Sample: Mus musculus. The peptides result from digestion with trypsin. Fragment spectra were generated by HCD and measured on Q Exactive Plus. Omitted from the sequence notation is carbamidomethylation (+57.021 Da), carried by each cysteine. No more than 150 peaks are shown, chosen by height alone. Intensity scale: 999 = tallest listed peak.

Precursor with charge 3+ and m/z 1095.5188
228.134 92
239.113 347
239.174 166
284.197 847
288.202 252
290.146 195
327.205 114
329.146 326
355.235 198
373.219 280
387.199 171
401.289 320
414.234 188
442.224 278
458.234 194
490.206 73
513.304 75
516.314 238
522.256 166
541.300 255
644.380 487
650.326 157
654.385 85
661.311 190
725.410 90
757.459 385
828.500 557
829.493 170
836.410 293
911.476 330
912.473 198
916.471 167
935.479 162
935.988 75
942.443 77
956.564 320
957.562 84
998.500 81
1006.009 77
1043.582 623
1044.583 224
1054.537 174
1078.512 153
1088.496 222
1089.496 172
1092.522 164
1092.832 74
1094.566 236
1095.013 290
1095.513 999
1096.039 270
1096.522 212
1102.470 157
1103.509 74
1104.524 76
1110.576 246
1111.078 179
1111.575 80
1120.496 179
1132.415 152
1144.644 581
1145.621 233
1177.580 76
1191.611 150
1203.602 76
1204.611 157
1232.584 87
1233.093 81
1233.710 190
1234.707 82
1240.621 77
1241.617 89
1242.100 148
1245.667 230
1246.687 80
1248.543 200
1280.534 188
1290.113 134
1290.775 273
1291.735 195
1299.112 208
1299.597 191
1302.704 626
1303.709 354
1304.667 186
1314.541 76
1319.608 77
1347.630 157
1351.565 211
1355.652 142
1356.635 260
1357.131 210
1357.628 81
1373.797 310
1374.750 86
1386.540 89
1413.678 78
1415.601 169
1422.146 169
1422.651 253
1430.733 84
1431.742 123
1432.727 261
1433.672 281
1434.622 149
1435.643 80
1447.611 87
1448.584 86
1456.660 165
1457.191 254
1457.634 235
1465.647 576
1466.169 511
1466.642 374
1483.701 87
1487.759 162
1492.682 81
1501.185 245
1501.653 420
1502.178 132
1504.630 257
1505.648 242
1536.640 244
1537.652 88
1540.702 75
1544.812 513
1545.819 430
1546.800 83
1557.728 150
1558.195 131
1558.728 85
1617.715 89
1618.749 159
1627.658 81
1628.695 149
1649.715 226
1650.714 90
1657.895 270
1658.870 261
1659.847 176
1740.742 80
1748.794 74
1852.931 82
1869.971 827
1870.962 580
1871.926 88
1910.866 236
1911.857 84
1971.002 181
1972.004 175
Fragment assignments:
288.20: y2 +IR
401.29: y3 +I
516.31: y4 +D
644.38: y5 +Q
757.46: y6 +I
828.50: y7 +A
956.56: y8 +Q
1043.58: y9 +S
1144.64: y10 +T
1245.67: y11 +T
1302.70: y12 +G
1430.73: y13 +Q
1487.76: y14 +G
1544.81: y15 +G
1657.90: y16 +I
1869.97: y18 +PD
935.48: y18 2+
1971.00: y19 +T
1054.54: y20 2+ +H
1177.58: y22 2+ +N(deam)M
1242.10: y23 2+ +E
1299.11: y24 2+ +N
1356.64: y25 2+ +D
1422.15: y26 2+ +M
1465.65: y27 2+ +S
1501.19: y28 2+ +A
1557.73: y29 2+ +L
284.20: b3 +AVL
355.24: b4 +A
1314.54: b12
1415.60: b13 +T
1627.66: b15 +PD
1740.74: b16 +I
1852.93: y18-NH3
1290.11: y24-H2O 2+
1347.63: y25-H2O 2+
1456.66: y27-H2O 2+
1492.68: y28-NH3 2+
228.13: internal-IGG
239.11: internal-HT
935.99: y18 2+ iso1
957.56: y8 iso1
1044.58: y9 iso1
1303.71: y12 iso1
1357.13: y25 2+ iso1
1357.63: y25 2+ iso2
1422.65: y26 2+ iso1
1431.74: y13 iso1
1545.82: y15 iso1
1870.96: y18 iso1
1972.00: y19 iso1
Peptide: AVLASMDNEN(deam)MHTPDIGGQGTTSQAIQDIIR [0.60]; else AVLASMDN(deam)ENMHTPDIGGQGTTSQAIQDIIR [0.35]
Observed mass: 3283.535 Da